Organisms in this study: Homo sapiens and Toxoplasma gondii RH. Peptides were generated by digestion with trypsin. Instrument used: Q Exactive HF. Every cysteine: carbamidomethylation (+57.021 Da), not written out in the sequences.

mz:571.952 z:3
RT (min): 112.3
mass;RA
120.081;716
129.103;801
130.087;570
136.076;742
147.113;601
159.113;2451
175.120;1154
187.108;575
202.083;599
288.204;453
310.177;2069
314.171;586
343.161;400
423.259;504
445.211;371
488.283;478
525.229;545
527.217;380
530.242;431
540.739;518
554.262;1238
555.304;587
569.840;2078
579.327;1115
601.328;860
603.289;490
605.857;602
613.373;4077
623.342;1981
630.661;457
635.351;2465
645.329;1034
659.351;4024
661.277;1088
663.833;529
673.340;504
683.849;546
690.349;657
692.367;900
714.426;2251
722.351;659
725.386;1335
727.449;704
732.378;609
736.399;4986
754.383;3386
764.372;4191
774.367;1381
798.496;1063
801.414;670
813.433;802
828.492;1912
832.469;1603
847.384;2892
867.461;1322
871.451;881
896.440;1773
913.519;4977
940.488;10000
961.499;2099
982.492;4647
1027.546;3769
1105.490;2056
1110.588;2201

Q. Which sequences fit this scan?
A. SVSNSEKDIMAEIYK
Certainty: firm

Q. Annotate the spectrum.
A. 129.10 -> y1-H2O | 130.09 -> y1-NH3 | 136.08 -> imm Y | 147.11 -> y1 | 159.11 -> a2 | 187.11 -> b2 | 310.18 -> y2 | 314.17 -> internal AEI | 423.26 -> y3 | 445.21 -> internal IMAE | 623.34 -> y5 | 663.83 -> y11^2 | 754.38 -> y6 | 764.37 -> y13^2 | 847.38 -> b8 | 867.46 -> y7 | 982.49 -> y8 | 1110.59 -> y9